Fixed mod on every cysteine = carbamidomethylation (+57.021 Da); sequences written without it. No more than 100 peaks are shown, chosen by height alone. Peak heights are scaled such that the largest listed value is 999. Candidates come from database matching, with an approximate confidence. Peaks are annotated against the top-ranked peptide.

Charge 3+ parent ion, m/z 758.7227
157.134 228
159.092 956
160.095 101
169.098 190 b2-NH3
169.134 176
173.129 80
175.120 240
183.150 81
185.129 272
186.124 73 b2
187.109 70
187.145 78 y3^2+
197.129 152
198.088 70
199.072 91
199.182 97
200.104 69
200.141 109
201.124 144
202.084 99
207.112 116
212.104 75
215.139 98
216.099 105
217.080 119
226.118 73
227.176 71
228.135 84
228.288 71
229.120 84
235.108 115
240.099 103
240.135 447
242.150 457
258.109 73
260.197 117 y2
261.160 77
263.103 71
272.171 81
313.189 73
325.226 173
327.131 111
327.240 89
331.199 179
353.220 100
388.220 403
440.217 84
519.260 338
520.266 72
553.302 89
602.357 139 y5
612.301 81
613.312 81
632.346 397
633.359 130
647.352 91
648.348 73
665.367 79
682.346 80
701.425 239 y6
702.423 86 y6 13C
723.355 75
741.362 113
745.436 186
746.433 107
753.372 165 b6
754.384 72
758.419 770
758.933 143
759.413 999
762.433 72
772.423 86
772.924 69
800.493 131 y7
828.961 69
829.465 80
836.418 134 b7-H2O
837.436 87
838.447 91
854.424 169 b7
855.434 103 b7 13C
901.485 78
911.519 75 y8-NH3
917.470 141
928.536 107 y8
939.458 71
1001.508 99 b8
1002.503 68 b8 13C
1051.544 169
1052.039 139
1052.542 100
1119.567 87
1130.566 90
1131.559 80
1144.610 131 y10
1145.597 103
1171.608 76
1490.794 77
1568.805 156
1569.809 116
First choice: KGFCFITFESEQVVNDLLK
Estimated probability: 99%
Calculated monoisotopic mass: 2273.1402 Da
Error: +2.7 ppm
Bond coverage: 11 of 18
Observed mass: 2273.146 Da
Order not shown by the fragments: K1-G2, F3-I6, S10-E11, N15-D16, L18-K19

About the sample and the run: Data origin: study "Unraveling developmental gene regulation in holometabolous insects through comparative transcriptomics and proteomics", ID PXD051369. Sample source (organism): Bombyx mori. Sample conditions: material: whole animal; time: egg, freshly laid (white); stage: egg. The protease here was trypsin. Mass spectrometer: Orbitrap Exploris 480. Fragmentation method: HCD.